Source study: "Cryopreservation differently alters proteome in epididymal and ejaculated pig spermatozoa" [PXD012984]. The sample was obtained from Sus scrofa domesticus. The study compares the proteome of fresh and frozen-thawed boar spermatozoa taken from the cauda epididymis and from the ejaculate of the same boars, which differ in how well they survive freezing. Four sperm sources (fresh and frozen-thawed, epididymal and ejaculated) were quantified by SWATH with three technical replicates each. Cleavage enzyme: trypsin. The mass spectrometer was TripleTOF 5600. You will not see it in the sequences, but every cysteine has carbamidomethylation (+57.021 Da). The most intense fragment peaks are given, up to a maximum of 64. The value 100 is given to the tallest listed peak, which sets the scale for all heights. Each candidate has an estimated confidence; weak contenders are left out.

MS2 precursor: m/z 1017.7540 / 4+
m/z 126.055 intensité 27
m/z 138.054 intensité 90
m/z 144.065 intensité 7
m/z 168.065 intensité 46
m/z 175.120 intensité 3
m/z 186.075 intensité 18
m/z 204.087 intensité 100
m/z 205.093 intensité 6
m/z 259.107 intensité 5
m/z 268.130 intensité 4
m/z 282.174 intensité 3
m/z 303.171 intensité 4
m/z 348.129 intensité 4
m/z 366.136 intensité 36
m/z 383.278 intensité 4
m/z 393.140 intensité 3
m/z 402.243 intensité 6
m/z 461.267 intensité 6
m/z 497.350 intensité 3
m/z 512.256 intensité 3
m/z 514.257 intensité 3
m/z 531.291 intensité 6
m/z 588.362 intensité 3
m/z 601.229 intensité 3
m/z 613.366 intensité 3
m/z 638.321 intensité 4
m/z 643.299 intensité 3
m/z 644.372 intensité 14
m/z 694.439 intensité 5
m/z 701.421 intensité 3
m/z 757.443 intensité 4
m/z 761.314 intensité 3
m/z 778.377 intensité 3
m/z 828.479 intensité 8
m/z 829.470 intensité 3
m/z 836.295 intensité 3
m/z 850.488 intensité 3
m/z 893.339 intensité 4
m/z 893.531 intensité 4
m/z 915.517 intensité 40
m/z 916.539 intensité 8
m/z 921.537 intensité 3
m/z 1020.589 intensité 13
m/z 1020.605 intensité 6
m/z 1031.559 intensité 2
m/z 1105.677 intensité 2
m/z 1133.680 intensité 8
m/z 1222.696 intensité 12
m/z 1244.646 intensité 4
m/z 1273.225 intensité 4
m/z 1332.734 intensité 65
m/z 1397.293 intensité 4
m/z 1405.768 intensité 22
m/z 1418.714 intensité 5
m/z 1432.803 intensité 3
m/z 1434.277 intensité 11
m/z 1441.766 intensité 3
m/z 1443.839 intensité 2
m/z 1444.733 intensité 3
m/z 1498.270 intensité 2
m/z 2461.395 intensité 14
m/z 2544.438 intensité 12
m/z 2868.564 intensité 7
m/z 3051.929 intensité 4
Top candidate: LLRPNQQAVILAN(+1606.59)DSAILEVQR
Assignment confidence: 0.90
Monoisotopic mass: 4066.9680 Da; Error: +4.7 ppm; Explained intensity: 76%; Bond coverage: 12 of 21
Fragment assignments: {"204.09": "oxonium HexNAc", "138.05": "oxonium HexNAc fragment", "1332.73": "Y1++", "168.07": "oxonium HexNAc-2H2O", "915.52": "y8", "366.14": "oxonium HexHexNAc", "1405.77": "Y1+Fuc++", "186.08": "oxonium HexNAc-H2O", "644.37": "y5", "2461.40": "Y0", "1020.59": "b9", "1434.28": "Y2++", "1133.68": "b10", "828.48": "y7", "144.07": "oxonium HexNAc fragment", "461.27": "b8++", "402.24": "y3", "531.29": "y4", "383.28": "b3", "638.32": "int. PNQQAV", "757.44": "y6", "893.53": "a8", "175.12": "y1", "514.26": "y4-NH3", "850.49": "b7", "921.54": "b8", "1031.56": "y19-NH3++", "1105.68": "a10"}